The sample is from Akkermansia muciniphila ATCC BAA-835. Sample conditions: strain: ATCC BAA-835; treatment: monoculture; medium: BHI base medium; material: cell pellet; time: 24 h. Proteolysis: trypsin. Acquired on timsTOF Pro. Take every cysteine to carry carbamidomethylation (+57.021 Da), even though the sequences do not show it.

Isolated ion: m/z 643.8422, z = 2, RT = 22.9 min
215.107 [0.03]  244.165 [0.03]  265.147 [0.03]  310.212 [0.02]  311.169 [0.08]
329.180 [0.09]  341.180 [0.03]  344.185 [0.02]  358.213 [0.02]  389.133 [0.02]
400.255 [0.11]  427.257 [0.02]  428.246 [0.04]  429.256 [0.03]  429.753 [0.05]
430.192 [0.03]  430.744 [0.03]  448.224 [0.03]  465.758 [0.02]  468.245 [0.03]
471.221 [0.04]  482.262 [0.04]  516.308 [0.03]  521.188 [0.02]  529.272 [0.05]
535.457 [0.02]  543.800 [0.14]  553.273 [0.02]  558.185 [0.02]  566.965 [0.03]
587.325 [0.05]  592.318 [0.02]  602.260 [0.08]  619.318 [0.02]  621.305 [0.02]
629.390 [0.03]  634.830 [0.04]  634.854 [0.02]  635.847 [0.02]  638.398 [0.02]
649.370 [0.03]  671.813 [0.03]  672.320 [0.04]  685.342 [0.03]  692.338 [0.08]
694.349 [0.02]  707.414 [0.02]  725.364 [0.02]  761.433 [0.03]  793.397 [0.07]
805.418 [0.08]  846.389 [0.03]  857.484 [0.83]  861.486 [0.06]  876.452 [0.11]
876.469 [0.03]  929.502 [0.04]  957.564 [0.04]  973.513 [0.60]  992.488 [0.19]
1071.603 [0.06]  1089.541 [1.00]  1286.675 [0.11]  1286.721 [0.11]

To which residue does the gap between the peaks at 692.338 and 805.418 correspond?
gap=113.080; residue=leucine or isoleucine (L/I); residue mass=113.084

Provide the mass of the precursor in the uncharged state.
Using (m/z − 1.00728) × 2, the mass is 1285.670 Da.

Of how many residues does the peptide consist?
The peptide is 12 residues long.

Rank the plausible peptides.
EALPALADMLSR
Confidence: firm, 99%

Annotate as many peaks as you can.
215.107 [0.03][?]  244.165 [0.03][?]  265.147 [0.03][?]  310.212 [0.02][?]  311.169 [0.08][?]
329.180 [0.09][?]  341.180 [0.03][?]  344.185 [0.02][?]  358.213 [0.02][y3-NH3]  389.133 [0.02][?]
400.255 [0.11][?]  427.257 [0.02][?]  428.246 [0.04][?]  429.256 [0.03][?]  429.753 [0.05][?]
430.192 [0.03][?]  430.744 [0.03][?]  448.224 [0.03][?]  465.758 [0.02][?]  468.245 [0.03][internal PALAD]
471.221 [0.04][?]  482.262 [0.04][b5]  516.308 [0.03][?]  521.188 [0.02][?]  529.272 [0.05][?]
535.457 [0.02][?]  543.800 [0.14][y10++]  553.273 [0.02][?]  558.185 [0.02][?]  566.965 [0.03][?]
587.325 [0.05][?]  592.318 [0.02][?]  602.260 [0.08][?]  619.318 [0.02][?]  621.305 [0.02][y5]
629.390 [0.03][?]  634.830 [0.04][prec-H2O++]  634.854 [0.02][?]  635.847 [0.02][?]  638.398 [0.02][?]
649.370 [0.03][?]  671.813 [0.03][?]  672.320 [0.04][?]  685.342 [0.03][?]  692.338 [0.08][y6]
694.349 [0.02][?]  707.414 [0.02][?]  725.364 [0.02][?]  761.433 [0.03][?]  793.397 [0.07][?]
805.418 [0.08][y7]  846.389 [0.03][?]  857.484 [0.83][?]  861.486 [0.06][?]  876.452 [0.11][?]
876.469 [0.03][y8]  929.502 [0.04][?]  957.564 [0.04][?]  973.513 [0.60][y9]  992.488 [0.19][?]
1071.603 [0.06][?]  1089.541 [1.00][?]  1286.675 [0.11][prec]  1286.721 [0.11][?]

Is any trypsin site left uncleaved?
Missed cleavages: none.